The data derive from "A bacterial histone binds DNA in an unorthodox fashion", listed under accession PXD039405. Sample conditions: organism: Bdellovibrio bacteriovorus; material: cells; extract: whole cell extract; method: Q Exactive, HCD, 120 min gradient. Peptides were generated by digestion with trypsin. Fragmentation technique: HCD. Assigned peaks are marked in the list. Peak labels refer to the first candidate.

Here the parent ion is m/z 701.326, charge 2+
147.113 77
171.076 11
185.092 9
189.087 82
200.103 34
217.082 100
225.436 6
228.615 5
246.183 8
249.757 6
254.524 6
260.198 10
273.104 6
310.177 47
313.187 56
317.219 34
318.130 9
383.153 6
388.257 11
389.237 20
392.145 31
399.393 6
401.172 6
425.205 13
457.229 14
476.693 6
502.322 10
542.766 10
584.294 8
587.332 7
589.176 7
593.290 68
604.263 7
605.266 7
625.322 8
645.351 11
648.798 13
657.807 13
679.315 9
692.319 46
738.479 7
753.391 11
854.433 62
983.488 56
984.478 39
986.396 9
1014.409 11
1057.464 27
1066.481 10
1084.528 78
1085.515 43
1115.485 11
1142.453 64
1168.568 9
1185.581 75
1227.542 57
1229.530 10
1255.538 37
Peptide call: no confident match